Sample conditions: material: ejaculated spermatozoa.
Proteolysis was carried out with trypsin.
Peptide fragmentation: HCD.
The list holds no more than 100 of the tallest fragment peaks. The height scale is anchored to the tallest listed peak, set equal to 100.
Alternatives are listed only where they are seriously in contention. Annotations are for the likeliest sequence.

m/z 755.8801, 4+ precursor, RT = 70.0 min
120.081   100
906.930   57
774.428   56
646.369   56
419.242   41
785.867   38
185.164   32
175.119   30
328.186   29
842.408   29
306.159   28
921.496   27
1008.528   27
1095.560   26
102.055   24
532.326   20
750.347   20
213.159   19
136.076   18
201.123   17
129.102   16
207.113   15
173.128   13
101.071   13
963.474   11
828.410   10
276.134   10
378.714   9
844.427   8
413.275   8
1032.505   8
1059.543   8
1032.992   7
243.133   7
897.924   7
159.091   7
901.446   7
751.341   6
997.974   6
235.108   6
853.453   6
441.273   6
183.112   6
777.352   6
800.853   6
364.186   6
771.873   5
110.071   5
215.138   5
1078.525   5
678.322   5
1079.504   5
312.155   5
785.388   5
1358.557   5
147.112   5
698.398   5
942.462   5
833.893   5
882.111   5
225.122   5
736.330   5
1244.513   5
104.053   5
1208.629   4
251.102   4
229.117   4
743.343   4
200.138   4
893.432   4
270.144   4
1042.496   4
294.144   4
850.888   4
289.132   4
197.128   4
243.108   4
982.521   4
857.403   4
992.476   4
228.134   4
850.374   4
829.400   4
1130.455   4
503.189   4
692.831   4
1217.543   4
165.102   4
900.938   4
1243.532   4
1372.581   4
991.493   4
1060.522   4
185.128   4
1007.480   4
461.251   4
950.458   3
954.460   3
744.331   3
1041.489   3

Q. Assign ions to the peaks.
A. [(175.119, "y1"), (306.159, "y2"), (419.242, "y3"), (532.326, "y4"), (646.369, "y5"), (774.428, "y6"), (921.496, "y7"), (461.251, "y7++"), (1008.528, "y8"), (1095.560, "y9"), (213.159, "b2"), (328.186, "b3"), (441.273, "b4"), (692.831, "b11++"), (750.347, "b12++"), (785.867, "b13++"), (842.408, "b14++"), (906.930, "b15++"), (963.474, "b16++"), (289.132, "y2-NH3"), (991.493, "y8-NH3"), (1078.525, "y9-NH3"), (1079.504, "y18-H2O++"), (777.352, "b13-NH3++"), (833.893, "b14-NH3++"), (897.924, "b15-H2O++"), (954.460, "b16-H2O++"), (997.974, "b17-H2O++"), (1041.489, "b18-H2O++"), (185.164, "a2"), (413.275, "a4"), (173.128, "int. LS-CO"), (183.112, "int. LS-H2O"), (185.128, "int. AL"), (200.138, "int. NI-CO"), (201.123, "int. LS"), (207.113, "int. SF-CO"), (215.138, "int. LE-CO"), (225.122, "int. LE-H2O"), (228.134, "int. NI"), (229.117, "int. DI"), (235.108, "int. SF"), (243.108, "int. QN"), (243.133, "int. LE"), (276.134, "int. FQ"), (101.071, "imm Q"), (102.055, "imm E"), (104.053, "imm M"), (110.071, "imm H"), (120.081, "imm F")]

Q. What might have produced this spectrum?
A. LVDIKEFHNC(+57.02)QDALELSSFQNIIMR
Chance of being right: 99%
Alternatives: -

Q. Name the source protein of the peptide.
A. Dynein axonemal heavy chain 7 (DNAH7, Q8WXX0), residues 294 to 318.

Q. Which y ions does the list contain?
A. y1, y2, y3, y4, y5, y6, y7, y8 and y9.

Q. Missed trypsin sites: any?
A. 1 in total, after K5.